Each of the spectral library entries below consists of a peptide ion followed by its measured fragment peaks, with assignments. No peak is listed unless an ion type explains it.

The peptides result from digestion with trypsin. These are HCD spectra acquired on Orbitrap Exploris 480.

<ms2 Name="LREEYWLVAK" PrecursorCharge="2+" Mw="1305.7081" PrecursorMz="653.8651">
<mz>129.103 130.087 136.077 147.114 201.125 218.152 317.221 439.216 495.759 691.349 877.427 962.515 990.513 1061.586 1089.581 1132.617 1160.618</mz>
<y>100 19 18 54 13 51 14 14 17 21 60 19 89 21 51 15 26</y>
<ion>"y1-H2O+" "y1-NH3+" "immonium Y" "y1+" "y2-NH3+" "y2+" "y3+" "b6++" "b7++" "b5+" "b6+" "a7+" "b7+" "a8+" "b8+" "a9+" "b9+"</ion>
</ms2>
Certainty: high

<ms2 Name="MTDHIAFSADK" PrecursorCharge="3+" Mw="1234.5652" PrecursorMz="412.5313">
<mz>104.053 110.072 120.081 129.103 130.087 141.067 147.113 159.077 223.156 225.099 244.133 251.151 253.096 262.142 333.178 336.133 354.144 420.212 435.735 444.733 467.225 485.186 493.239 502.250 552.776 567.281 638.317 669.300 751.409 888.456</mz>
<y>100 36 40 55 17 8 28 8 11 6 7 6 17 21 20 13 51 32 7 58 12 18 6 14 37 34 74 11 46 11</y>
<ion>"immonium M" "immonium H" "immonium F" "y1-H2O+" "y1-NH3+" "SA-H2O internal" "y1+" "SA internal" "HI-CO internal" "DH-CO internal" "y2-H2O+" "HI internal" "DH internal" "y2+" "y3+" "TDH-H2O internal" "TDH internal" "y4+" "y8-H2O++" "y8++" "TDHI internal" "b4+" "y9-H2O++" "y9++" "y10++" "y5+" "y6+" "b6+" "y7+" "y8+"</ion>
</ms2>
Certainty: high